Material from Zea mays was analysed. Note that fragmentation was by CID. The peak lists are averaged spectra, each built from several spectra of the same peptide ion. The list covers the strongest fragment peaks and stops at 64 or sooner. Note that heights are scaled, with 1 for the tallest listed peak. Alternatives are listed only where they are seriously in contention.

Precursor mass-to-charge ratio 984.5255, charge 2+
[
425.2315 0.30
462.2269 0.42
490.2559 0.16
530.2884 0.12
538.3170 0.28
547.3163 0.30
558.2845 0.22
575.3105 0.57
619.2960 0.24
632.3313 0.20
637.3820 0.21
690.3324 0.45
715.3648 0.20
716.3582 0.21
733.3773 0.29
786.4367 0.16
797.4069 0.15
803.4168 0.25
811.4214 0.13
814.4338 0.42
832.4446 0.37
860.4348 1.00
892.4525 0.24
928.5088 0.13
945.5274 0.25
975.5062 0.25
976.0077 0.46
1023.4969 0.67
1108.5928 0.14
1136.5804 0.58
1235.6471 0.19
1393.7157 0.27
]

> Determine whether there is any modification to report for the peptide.
No, none to report.

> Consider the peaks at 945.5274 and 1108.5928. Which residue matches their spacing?
The distance between the peaks is 163.0654, which fits the residue mass of tyrosine (Y), 163.0633.

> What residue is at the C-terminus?
Residue: arginine (R).

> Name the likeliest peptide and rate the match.
AIYNLGTVLYGLAEDTVR - 99%

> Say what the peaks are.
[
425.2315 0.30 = ?
462.2269 0.42 = b4+
490.2559 0.16 = y4+
530.2884 0.12 = ?
538.3170 0.28 = ?
547.3163 0.30 = a5+
558.2845 0.22 = b5-NH3+
575.3105 0.57 = b5+
619.2960 0.24 = y5+
632.3313 0.20 = b6+
637.3820 0.21 = ?
690.3324 0.45 = y6+
715.3648 0.20 = b7-H2O+
716.3582 0.21 = b7-NH3+
733.3773 0.29 = b7+
786.4367 0.16 = ?
797.4069 0.15 = ?
803.4168 0.25 = y7+
811.4214 0.13 = ?
814.4338 0.42 = b8-H2O+
832.4446 0.37 = b8+
860.4348 1.00 = y8+
892.4525 0.24 = y16++
928.5088 0.13 = b9-NH3+
945.5274 0.25 = b9+
975.5062 0.25 = precursor-H2O++
976.0077 0.46 = precursor-NH3++
1023.4969 0.67 = y9+
1108.5928 0.14 = b10+
1136.5804 0.58 = y10+
1235.6471 0.19 = y11+
1393.7157 0.27 = y13+
]

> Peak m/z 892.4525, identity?
You are looking at y16++ at m/z 892.4525, which corresponds to the last 16 residues (YNLGTVLYGLAEDTVR), charge 2+.